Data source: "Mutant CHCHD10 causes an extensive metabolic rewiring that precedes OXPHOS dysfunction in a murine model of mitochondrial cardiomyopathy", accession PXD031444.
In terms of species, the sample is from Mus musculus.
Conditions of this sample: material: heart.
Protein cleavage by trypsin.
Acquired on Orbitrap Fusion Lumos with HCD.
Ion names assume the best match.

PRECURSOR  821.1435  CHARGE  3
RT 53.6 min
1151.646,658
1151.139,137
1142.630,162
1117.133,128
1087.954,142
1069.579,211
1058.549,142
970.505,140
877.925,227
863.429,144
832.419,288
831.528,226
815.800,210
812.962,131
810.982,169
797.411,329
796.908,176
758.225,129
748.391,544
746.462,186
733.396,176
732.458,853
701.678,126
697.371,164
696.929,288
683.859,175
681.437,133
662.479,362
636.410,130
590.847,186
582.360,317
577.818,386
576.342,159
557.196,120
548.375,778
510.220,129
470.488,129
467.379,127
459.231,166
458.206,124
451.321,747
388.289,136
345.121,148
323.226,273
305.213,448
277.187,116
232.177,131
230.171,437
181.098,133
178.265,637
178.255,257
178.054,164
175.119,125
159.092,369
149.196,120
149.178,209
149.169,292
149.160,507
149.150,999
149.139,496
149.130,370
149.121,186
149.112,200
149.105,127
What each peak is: 451.321 [y1]; 748.391 [b4]; 305.213 [intact tag]; 582.360 [y2]; 696.929 [b7 2+]; 1069.579 [y6]; 590.847 [b5 2+]; 746.462 [b8 2+]; 810.982 [b9 2+]; 576.342 [b2]; 970.505 [y5]; 681.437 [y3]
Top candidate: [TMTpro]-RDGDK[TMTpro]LVVEC[Carbamidomethyl]VMK[TMTpro]
Posterior probability: 99%
Other contenders: none close
Molecular formula: C88[13C]21H188N22[15N]6O30S2
Matched intensity: 21%
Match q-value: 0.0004
Source protein: Fatty acid-binding protein, adipocyte (Fabp4, P04117)
Taxon: Mus musculus
Measured neutral mass: 2460.409 Da
Order taken from the database: R1-D2, G3-D4, L6-V7